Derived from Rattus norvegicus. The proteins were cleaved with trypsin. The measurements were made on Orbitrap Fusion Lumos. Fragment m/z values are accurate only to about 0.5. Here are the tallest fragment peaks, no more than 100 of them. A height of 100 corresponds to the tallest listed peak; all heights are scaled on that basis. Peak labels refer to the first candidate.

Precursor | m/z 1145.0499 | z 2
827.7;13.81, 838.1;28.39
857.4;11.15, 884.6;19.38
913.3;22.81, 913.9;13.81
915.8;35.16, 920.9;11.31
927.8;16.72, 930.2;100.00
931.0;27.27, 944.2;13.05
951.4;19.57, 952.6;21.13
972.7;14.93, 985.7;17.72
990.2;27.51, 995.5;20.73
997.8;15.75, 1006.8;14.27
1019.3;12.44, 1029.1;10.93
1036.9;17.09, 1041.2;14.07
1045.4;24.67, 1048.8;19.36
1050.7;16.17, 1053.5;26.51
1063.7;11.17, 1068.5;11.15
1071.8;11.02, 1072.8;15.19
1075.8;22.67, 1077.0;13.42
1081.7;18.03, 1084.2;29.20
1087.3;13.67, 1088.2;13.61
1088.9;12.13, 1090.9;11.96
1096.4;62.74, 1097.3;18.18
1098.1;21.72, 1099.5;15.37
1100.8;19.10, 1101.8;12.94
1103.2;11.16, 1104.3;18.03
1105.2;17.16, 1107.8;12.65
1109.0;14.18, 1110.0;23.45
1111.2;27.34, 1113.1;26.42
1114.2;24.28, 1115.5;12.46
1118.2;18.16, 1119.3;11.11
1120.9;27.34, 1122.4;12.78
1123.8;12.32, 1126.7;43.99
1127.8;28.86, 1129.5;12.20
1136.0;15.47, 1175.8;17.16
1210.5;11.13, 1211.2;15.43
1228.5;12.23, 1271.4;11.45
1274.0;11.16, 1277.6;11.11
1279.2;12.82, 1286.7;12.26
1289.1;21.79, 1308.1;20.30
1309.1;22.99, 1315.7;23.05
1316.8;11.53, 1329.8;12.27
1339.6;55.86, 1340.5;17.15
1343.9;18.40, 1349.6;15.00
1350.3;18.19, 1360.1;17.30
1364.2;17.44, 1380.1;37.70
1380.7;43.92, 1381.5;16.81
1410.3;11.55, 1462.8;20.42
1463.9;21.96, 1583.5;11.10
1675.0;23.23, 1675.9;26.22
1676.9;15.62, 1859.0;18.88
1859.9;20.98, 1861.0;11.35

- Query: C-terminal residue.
  Lysine, i.e. K.

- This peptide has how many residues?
  20 residues long.

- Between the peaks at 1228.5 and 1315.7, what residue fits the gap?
  Spacing 87.2 -> serine (S), residue mass 87.0.

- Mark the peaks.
  838.1 → y14++
930.2 → y16++
951.4 → y8+
1136.0 → p-H2O++
1228.5 → y10+
1315.7 → y11+
1316.8 → y11+ M+1
1462.8 → y12+
1463.9 → y12+ M+1
1675.0 → y14+
1675.9 → y14+ M+1
1859.0 → y16+
1859.9 → y16+ M+1

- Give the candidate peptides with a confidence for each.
  LSTEPSPDFSNYSEIAKFEK [0.99]